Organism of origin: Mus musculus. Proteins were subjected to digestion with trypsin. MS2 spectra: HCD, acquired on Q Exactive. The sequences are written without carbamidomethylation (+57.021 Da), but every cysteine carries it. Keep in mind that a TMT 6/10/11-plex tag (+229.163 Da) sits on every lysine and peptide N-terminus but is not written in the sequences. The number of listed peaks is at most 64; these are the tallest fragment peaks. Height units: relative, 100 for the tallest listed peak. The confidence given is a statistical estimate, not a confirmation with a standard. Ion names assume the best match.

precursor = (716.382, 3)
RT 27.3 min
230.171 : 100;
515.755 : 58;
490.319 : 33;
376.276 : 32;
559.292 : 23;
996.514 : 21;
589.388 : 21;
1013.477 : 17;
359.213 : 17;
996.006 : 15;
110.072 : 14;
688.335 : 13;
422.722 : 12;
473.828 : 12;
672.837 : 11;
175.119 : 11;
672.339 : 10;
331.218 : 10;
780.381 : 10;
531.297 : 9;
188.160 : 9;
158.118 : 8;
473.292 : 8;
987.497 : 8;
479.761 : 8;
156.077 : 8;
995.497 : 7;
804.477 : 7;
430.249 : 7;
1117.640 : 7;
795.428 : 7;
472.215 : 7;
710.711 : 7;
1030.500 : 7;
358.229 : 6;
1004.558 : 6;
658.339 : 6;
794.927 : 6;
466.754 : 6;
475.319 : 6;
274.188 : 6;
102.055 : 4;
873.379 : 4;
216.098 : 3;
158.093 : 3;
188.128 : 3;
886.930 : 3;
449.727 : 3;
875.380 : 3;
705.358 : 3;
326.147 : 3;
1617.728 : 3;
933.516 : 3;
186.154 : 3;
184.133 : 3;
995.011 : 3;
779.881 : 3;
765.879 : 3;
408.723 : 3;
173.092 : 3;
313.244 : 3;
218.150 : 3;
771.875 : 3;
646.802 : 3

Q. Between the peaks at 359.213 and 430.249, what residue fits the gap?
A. The peaks are 71.036 apart, matching alanine (A) with residue mass 71.037.

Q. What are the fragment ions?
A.
ion	m/z
imm. E	102.055
internal SQ	216.098
whole tag	230.171
a1	331.218
b1	359.213
y1	376.276
b5(2+)	422.722
b2	430.249
b6-NH3(2+)	449.727
internal ERAD	472.215
y2-NH3	473.292
y2	490.319
b7(2+)	515.755
a3	531.297
b3	559.292
y3	589.388
b10(2+)	672.339
b10(2+) iso1	672.837
b4	688.335
parent-NH3(3+)	710.711
b12(2+)	779.881
y12(2+)	794.927
y12(2+) iso1	795.428
y5	804.477
y6	933.516
y7	1004.558
b7-NH3	1013.477
b7	1030.500
y8	1117.640

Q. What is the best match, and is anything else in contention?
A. EAEERADIAESQVNK
Match probability: 0.99

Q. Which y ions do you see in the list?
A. y1, y2, y3, y5, y6, y7, y8 and y12.

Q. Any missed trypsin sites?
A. Missed cleavages: 1; C-terminal to R5.

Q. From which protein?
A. Myosin-2 (Myh2, G3UW82), residues 1912 to 1926; it is shared, with other genes numbering 7.